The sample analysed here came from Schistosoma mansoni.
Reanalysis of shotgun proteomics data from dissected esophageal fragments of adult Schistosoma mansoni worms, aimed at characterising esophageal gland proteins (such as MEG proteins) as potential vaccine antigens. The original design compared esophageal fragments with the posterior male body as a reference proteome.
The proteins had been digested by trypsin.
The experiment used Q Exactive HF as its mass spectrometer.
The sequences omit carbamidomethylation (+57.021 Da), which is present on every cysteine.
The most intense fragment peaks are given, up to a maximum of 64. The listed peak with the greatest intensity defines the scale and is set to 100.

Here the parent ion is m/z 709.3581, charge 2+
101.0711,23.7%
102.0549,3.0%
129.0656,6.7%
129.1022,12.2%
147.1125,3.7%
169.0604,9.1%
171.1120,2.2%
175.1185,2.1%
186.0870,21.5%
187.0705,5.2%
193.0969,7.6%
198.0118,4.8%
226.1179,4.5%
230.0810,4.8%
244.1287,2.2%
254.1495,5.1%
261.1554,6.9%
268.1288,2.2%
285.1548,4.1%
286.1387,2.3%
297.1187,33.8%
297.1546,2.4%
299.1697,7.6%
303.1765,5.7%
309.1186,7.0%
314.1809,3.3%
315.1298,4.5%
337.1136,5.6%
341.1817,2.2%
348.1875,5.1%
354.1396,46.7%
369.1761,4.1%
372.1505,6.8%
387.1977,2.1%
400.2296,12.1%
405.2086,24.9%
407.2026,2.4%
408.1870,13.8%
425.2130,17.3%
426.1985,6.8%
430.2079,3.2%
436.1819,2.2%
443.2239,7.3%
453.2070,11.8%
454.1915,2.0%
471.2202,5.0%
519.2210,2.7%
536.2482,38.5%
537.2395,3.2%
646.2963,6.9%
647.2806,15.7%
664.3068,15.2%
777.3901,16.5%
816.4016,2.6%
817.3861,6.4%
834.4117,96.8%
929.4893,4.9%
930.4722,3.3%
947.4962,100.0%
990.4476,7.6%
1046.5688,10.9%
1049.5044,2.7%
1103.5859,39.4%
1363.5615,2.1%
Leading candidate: EGQGVIGLQMGSNK - very strong
Molecular formula: C58H100N18O21S | Calculated monoisotopic mass: 1416.7031 Da | Precursor error: -1.0 ppm | Matched intensity: 81% | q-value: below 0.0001 | Measured neutral mass: 1416.702 Da | Order not shown by the fragments: E1-G2
Explained peaks:
y1	147.1125
y2	261.1554
y3	348.1875
y4	405.2086
y5	536.2482
y6	664.3068
y7	777.3901
y8	834.4117
y9	947.4962
y10	1046.5688
y11	1103.5859
b2	187.0705
b3	315.1298
b4	372.1505
b5	471.2202
y1-H2O	129.1022
y2-NH3	244.1287
y4-H2O	387.1977
y5-NH3	519.2210
y6-H2O	646.2963
y6-NH3	647.2806
y8-H2O	816.4016
y8-NH3	817.3861
y9-H2O	929.4893
y9-NH3	930.4722
b2-H2O	169.0604
b3-H2O	297.1187
b4-H2O	354.1396
b5-H2O	453.2070
b5-NH3	454.1915
a1	102.0549
a5	443.2239
int IG	171.1120
int GQ	186.0870
int QGV	285.1548
int GLQ	299.1697
int GLQM	430.2079
immonium Q	101.0711